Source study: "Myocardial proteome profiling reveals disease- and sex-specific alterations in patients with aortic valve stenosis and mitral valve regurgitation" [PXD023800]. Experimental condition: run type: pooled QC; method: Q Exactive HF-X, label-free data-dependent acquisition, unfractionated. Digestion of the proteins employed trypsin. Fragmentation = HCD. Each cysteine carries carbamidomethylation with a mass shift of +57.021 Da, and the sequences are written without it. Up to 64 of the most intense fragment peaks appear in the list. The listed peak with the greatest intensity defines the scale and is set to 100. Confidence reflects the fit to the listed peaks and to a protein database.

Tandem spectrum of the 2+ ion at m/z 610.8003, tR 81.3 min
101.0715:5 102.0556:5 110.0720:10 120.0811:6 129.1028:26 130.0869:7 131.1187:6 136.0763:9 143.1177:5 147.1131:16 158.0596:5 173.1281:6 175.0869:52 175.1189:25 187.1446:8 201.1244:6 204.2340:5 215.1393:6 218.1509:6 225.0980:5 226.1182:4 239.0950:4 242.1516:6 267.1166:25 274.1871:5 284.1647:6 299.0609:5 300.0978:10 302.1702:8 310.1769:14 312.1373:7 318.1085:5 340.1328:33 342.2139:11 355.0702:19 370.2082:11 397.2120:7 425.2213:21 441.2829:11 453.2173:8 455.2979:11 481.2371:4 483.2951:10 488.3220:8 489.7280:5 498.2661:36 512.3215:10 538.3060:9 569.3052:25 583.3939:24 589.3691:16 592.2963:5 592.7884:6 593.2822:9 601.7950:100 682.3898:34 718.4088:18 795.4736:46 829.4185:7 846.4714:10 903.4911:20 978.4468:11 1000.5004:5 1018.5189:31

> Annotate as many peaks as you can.
175.1189 (y1 +R); 274.1871 (y2 +V); 488.3220 (y4 +TL); 589.3691 (y5 +T); 718.4088 (y6 +E); 846.4714 (y7 +Q); 903.4911 (y8 +G); 1018.5189 (y9 +D); 318.1085 (b2 +W(+15.99)D); 1000.5004 (y9-18); 300.0978 (b2-18); 175.0869 (a1); 601.7950 (precursor-18^2+); 101.0715 (immonium Q); 102.0556 (immonium E)

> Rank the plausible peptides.
W(+15.99)DGQETTLVR, 90%

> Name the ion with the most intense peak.
m/z 601.7950 corresponds to precursor-18^2+, i.e. the whole peptide after loss of water.

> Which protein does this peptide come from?
Fatty acid-binding protein, heart (FABP3, P05413), residues 98 to 107.

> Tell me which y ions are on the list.
y1, y2, y4, y5, y6, y7, y8 and y9.